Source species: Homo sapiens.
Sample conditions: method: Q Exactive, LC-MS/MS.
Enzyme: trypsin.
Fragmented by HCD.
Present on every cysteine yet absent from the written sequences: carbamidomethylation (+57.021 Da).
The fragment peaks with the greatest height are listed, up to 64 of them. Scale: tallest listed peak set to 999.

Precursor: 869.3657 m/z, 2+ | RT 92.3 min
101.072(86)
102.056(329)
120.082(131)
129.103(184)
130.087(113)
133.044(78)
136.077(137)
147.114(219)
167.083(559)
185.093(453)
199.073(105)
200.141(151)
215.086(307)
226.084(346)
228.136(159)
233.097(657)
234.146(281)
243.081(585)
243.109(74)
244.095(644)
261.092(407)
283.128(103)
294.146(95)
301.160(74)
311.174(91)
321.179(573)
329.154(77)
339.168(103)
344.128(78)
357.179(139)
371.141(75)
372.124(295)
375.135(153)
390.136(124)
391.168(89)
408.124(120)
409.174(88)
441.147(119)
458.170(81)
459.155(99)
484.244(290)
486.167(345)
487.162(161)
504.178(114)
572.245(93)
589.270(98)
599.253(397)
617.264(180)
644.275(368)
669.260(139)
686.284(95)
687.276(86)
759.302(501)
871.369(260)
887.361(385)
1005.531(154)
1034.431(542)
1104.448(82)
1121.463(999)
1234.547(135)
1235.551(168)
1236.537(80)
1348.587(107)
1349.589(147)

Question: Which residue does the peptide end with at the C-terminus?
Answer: Lysine, symbol K.

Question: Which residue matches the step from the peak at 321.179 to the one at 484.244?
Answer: A difference of 163.065 is observed; it matches tyrosine (Y), residue mass 163.063.

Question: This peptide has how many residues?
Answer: 14 residues long.

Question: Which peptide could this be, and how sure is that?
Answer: {"EMQ(deam)NLSFQDCYSSK": "95%"}

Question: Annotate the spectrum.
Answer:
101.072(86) imm(Q)
102.056(329) a1
120.082(131) imm(F)
129.103(184) y1-H2O
130.087(113) y1-NH3
133.044(78) imm(C(cam))
136.077(137) imm(Y)
147.114(219) y1
167.083(559) n/a
185.093(453) n/a
199.073(105) n/a
200.141(151) NL-CO internal
215.086(307) n/a
226.084(346) n/a
228.136(159) NL internal
233.097(657) a2
234.146(281) y2
243.081(585) b2-H2O
243.109(74) n/a
244.095(644) Q(deam)N internal
261.092(407) b2
283.128(103) n/a
294.146(95) n/a
301.160(74) n/a
311.174(91) n/a
321.179(573) y3
329.154(77) n/a
339.168(103) n/a
344.128(78) n/a
357.179(139) Q(deam)NL internal
371.141(75) n/a
372.124(295) b3-H2O
375.135(153) MQ(deam)N internal
390.136(124) b3
391.168(89) n/a
408.124(120) n/a
409.174(88) n/a
441.147(119) n/a
458.170(81) n/a
459.155(99) n/a
484.244(290) y4
486.167(345) b4-H2O
487.162(161) n/a
504.178(114) b4
572.245(93) n/a
589.270(98) a5
599.253(397) b5-H2O
617.264(180) b5
644.275(368) y5
669.260(139) n/a
686.284(95) b6-H2O
687.276(86) b6-NH3
759.302(501) y6
871.369(260) n/a
887.361(385) y7
1005.531(154) n/a
1034.431(542) y8
1104.448(82) n/a
1121.463(999) y9
1234.547(135) y10
1235.551(168) y10+i
1236.537(80) n/a
1348.587(107) y11
1349.589(147) y11+i

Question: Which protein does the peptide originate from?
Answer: Enoyl-CoA hydratase, mitochondrial (ECHS1, P30084), residues 102 to 115.

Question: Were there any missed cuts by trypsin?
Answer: No, none.